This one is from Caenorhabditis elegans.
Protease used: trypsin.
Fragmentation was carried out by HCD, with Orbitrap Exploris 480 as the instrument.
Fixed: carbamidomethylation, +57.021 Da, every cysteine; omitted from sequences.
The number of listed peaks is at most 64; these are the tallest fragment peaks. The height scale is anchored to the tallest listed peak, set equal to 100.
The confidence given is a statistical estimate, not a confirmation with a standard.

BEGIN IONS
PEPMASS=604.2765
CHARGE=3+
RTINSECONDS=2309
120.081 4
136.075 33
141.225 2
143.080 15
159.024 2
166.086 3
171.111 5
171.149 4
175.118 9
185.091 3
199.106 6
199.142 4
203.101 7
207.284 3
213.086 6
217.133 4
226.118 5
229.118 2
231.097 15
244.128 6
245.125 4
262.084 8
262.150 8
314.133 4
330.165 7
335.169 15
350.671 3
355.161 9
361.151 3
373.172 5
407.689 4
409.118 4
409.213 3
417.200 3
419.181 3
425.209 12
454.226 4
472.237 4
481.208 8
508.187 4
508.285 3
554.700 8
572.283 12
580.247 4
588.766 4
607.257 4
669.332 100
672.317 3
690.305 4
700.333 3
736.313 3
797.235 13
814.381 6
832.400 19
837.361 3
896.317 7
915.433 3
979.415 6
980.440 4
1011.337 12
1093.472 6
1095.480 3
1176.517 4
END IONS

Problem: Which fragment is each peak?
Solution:
175.118 → y1
262.150 → y2
425.209 → y3
572.283 → y4
669.332 → y5
335.169 → y5++
1093.472 → y8
143.080 → b2
244.128 → b3
373.172 → b4
472.237 → b5
979.415 → b9
245.125 → y2-NH3
915.433 → y7-CH4SO
481.208 → y7-H2O++
1176.517 → y9-CH4SO
226.118 → b3-H2O
355.161 → b4-H2O
454.226 → b5-H2O
700.333 → b7-H2O
814.381 → b8-H2O
171.149 → internal VV-CO
199.142 → internal VV
203.101 → internal TE-CO
213.086 → internal TE-H2O
229.118 → internal EV
231.097 → internal TE
262.084 → internal M(+15.99)N
330.165 → internal TEV
361.151 → internal VM(+15.99)N
409.118 → internal M(+15.99)NM(+15.99)
508.187 → internal VM(+15.99)NM(+15.99)
120.081 → immonium F
136.075 → immonium Y

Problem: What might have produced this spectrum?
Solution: AATEVVM(+15.99)NM(+15.99)YPFYSR
Match probability: 99%
Runners-up: n/a

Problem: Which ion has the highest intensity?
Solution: What appears at m/z 669.332 is y5, namely the last 5 residues (PFYSR), charge 1+.